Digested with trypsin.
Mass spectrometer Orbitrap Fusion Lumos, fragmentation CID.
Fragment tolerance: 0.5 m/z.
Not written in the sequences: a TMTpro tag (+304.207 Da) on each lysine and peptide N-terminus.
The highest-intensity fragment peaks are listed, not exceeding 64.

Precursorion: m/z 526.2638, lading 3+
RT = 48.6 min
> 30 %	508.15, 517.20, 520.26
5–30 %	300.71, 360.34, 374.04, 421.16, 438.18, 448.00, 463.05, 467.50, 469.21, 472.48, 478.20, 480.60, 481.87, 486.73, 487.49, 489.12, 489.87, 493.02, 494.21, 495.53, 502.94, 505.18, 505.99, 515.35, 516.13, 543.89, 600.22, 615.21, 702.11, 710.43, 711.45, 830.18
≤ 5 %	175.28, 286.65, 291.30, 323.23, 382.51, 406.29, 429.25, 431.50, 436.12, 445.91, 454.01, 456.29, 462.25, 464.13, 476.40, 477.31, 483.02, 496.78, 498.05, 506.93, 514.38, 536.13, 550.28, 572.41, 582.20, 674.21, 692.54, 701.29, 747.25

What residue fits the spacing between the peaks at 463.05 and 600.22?
Subtraction gives 137.17, which matches the residue mass of histidine (H) (137.06).

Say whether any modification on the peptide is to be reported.
No.

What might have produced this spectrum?
ASHFQSHSSER, probability 99%

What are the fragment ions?
478.20 -> y4, 615.21 -> y5, 702.11 -> y6, 830.18 -> y7, 489.12 -> y8^2, 463.05 -> b2, 600.22 -> b3, 300.71 -> b3^2, 747.25 -> b4, 438.18 -> b5^2, 481.87 -> b6^2, 550.28 -> b7^2, 582.20 -> b3-18, 374.04 -> b4^2 or y3-17, 520.26 -> parent-18^3, 464.13 -> b2 isotope

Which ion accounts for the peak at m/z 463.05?
The peak at m/z 463.05 belongs to b2, i.e. the first 2 residues (AS), charge 1+.

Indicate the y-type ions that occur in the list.
y4, y5, y6, y7 and y8.